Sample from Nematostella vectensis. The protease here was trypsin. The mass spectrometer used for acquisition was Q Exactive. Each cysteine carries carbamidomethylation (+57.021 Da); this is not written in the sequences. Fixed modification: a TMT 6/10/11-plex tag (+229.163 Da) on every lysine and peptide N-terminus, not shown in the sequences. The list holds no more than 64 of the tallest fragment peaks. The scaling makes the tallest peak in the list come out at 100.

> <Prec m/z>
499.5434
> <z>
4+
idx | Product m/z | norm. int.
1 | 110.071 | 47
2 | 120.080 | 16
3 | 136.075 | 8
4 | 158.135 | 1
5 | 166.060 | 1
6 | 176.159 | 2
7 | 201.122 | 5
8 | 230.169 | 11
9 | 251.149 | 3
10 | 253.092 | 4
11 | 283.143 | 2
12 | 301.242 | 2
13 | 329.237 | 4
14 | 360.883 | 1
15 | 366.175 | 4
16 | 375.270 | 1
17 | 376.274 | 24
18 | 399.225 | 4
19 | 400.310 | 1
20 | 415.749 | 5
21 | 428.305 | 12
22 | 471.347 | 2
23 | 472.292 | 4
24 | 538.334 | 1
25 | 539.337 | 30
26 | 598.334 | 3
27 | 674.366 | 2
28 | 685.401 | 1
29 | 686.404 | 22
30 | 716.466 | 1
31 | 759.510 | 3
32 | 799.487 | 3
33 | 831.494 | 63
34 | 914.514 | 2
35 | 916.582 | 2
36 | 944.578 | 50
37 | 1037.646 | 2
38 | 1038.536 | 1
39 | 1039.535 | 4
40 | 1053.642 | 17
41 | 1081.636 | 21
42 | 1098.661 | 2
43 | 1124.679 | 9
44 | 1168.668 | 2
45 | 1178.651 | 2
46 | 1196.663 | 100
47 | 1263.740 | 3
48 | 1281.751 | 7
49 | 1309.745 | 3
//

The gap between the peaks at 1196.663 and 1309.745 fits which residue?
With a residue mass of 113.084, leucine or isoleucine (L/I) matches the gap of 113.082.

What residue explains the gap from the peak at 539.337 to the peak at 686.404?
Here the gap is 147.067, a match for phenylalanine (F) with its residue mass of 147.068.

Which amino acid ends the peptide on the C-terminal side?
K, lysine.

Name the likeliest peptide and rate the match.
EKDLHDIFYK
Match confidence: 99%
Other contenders: -

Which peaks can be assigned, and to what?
[(1196.663, "b6"), (831.494, "b3"), (944.578, "b4"), (110.071, "H immonium"), (539.337, "y2"), (376.274, "y1"), (686.404, "y3"), (1081.636, "b5"), (1053.642, "a5"), (120.080, "F immonium"), (230.169, "cleaved tag"), (136.075, "Y immonium"), (1281.751, "a7"), (253.092, "int(HD)"), (366.175, "int(DLH)"), (1309.745, "b7"), (799.487, "y4"), (251.149, "int(LH)"), (1178.651, "b6-H2O"), (914.514, "y5"), (916.582, "a4"), (1168.668, "a6"), (716.466, "b2")]

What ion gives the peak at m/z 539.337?
m/z 539.337: y2, the last 2 residues (YK), charge 1+.

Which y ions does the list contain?
y1, y2, y3, y4 and y5.

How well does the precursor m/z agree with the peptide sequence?
Theoretical m/z = 499.5434, thus error = 0.0 ppm.

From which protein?
RRM domain-containing protein (NEMVEDRAFT_v1g202761, A7RVI6), residues 22 to 31.